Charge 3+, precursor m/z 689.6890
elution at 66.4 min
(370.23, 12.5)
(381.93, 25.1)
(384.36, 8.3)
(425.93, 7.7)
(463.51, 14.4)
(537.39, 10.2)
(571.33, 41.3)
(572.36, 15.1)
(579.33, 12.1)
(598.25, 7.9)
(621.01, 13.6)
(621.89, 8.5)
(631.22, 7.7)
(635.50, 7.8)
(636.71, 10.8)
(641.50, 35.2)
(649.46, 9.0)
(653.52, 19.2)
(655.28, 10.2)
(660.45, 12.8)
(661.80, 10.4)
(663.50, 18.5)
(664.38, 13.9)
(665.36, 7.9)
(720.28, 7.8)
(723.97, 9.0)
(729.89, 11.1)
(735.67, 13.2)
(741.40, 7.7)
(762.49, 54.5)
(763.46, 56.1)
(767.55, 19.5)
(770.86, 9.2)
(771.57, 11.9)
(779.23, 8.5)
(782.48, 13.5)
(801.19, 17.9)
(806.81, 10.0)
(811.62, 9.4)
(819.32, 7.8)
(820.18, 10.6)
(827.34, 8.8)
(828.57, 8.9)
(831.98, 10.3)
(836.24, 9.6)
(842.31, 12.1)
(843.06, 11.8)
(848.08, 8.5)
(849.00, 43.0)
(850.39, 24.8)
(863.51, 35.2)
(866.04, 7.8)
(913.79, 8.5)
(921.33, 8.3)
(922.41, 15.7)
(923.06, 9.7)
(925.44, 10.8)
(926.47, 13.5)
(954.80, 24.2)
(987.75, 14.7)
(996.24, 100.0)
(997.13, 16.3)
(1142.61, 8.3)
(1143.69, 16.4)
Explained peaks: y_8 762.49, b_13^2 653.52, y_11 1143.69, y_12^2 621.01, y_14^2 735.67, y_17^2 842.31, y_9 925.44, b_8 655.28, y_5 537.39, y_16^2 806.81, y_15^2 770.86, b_9 827.34, b_12 1142.61, b_7 598.25
Peptide: LSLAAAAGD(+57.02)PFAYPGAGGLYK 85%
Mass error: -1.0 ppm
Backbone bonds with an ion: 10 of 20
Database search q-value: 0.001

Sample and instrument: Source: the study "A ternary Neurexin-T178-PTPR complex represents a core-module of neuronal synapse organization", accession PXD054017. The study covers Mus musculus and Rattus norvegicus. Conditions of this sample: material: brain membrane fraction; treatment: affinity purification with anti-RTN4R; method: Orbitrap Elite, CID top10. Proteolytic enzyme: trypsin. Expect fragment mass errors of up to 0.5 m/z.